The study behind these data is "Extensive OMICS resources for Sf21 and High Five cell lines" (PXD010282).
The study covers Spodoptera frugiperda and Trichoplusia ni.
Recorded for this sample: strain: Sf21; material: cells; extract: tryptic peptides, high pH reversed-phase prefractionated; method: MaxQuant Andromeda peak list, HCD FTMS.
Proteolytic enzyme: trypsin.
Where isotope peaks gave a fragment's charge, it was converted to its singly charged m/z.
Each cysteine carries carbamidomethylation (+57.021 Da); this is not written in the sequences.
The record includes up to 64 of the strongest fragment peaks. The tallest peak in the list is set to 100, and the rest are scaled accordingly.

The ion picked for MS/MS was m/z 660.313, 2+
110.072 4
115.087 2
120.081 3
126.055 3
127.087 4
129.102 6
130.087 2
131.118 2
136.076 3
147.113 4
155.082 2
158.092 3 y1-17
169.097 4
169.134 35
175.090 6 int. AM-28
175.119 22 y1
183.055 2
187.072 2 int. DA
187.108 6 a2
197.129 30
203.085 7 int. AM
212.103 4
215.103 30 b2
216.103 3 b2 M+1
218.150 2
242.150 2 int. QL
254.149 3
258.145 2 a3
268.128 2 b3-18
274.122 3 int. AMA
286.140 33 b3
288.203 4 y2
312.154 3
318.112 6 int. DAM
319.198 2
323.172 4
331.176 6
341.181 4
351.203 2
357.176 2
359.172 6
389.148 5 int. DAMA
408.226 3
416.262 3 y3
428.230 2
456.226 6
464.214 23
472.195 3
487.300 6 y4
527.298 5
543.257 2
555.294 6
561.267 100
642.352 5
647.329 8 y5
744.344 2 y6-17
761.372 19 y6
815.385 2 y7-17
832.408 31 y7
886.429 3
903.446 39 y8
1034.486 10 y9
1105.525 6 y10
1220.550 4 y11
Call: VDAMAANCAQLR (confidence 99%)
Monoisotopic mass: 1318.6122 Da | Matched intensity: 47% | Bond coverage: 11 of 11